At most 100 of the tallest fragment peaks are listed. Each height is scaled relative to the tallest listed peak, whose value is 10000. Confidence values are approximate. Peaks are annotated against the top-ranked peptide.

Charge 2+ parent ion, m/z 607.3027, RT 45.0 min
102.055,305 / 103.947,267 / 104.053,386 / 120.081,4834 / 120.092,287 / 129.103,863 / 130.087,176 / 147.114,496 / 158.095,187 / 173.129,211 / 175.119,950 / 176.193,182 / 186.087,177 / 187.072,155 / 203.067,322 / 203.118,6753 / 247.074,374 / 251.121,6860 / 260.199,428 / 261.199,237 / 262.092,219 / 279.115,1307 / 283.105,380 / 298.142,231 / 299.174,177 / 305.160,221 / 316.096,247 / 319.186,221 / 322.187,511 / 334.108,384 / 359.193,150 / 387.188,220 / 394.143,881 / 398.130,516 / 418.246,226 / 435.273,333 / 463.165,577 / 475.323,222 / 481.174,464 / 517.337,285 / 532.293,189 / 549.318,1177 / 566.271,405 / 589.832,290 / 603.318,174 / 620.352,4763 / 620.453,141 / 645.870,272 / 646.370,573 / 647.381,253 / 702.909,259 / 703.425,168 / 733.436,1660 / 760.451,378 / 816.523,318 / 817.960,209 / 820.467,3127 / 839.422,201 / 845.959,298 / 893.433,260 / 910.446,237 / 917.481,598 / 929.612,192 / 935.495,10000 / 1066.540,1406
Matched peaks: 104.053: imm(M), 120.081: imm(F), 158.095: y1-NH3, 175.119: y1, 186.087: int AN, 203.067: int DS, 247.074: int MD, 251.121: a2, 279.115: b2, 299.174: int IAN, 305.160: y2-NH3, 316.096: int MDS-H2O, 322.187: y2, 334.108: int MDS, 387.188: int DSIA, 394.143: b3, 418.246: y3-NH3, 435.273: y3, 463.165: b4-H2O, 481.174: b4, 532.293: y4-NH3, 549.318: y4, 620.352: y5, 733.436: y6, 820.467: y7, 917.481: y8-H2O, 935.495: y8, 1066.540: y9
Suggested sequence: FMDSIANLFR
Certainty: probable, 90%
Mods: none | Calculated mass: 1212.5961 Da | Error: -4.3 ppm | Matched intensity: 71% | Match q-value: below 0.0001 | Neutral mass: 1212.591 Da | Order not shown by the fragments: none

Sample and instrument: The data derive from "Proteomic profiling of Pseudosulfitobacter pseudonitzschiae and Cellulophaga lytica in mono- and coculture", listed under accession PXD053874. The study's record names Cellulophaga lytica and Pseudosulfitobacter pseudonitzschiae. Enzymatic digestion was performed using trypsin. Spectra were recorded on Orbitrap Exploris 480 using HCD fragmentation.